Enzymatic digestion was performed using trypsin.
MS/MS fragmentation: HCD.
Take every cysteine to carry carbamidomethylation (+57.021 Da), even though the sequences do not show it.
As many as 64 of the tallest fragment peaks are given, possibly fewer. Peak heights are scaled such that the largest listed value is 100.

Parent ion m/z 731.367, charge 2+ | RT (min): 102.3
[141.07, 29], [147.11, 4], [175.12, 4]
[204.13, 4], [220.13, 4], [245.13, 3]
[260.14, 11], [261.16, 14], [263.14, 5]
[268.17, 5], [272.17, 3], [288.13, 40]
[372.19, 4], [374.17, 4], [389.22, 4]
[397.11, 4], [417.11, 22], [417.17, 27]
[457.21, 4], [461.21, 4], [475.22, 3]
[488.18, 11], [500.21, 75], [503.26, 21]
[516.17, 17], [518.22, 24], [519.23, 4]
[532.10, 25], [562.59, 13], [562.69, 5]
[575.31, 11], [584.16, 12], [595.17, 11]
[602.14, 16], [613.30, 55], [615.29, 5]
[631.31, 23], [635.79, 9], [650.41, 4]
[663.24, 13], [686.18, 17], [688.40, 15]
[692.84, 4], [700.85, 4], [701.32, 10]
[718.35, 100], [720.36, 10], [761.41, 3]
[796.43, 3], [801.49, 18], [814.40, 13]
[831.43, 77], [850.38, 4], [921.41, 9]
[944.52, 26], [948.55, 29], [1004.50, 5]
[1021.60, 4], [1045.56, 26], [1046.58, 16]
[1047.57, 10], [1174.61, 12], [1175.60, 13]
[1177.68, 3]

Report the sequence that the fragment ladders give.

From precursor m/z 731.367 and charge 2+, the neutral mass comes to 1460.719 Da.

y ladder as read from the C-terminus, with water plus a proton (19.018) as the base:
y1 147.11: +128.09 = K
y2 204.13: +57.02 = G
y3 261.16: +57.03 = G
y4 389.22: +128.06 = Q
y5 503.26: +114.04 = N
y7 718.35: +215.09 = a mass that would fit N + T, or Q + S
y9 944.52: +226.17 = maybe L/I + L/I
y10 1045.56: +101.04 = T
y11 1174.61: +129.05 = E
From the end of the y ladder to the whole peptide (MH+): 287.12 = a mass that would fit T + W

Starting from a proton (1.007), the b series reads from the N-terminus:
b1 141.07: +140.06 = P with the terminal +43.01
b2 288.13: +147.06 = F
b3 417.17: +129.04 = E
b4 518.22: +101.05 = T
b5 631.31: +113.09 = L/I
b7 831.43: +200.12 = a mass that would fit L/I + S, or T + V

b 631.31 plus y 718.35 differs from the neutral mass plus two protons by 113.07 = L/I
b 831.43 plus y 718.35 differs from the neutral mass plus two protons by 87.05 = S
b 831.43 plus y 503.26 differs from the neutral mass plus two protons by 128.04 = Q

Match: (carb)-PFETLLSQNQGGK, calculated mass 1460.726 Da. These steps cannot tell L from I.

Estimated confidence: confident
Identified fragments:
b1	141.07
y1	147.11
y2	204.13
a2	260.14
y3	261.16
b2	288.13
y4-NH3	372.19
y4	389.22
b3	417.17
b4-H2O	500.21
y5	503.26
b4	518.22
b5-H2O	613.30
b5	631.31
y7-NH3	701.32
y7	718.35
y8-NH3	814.40
b7	831.43
y9	944.52
y10	1045.56
y11	1174.61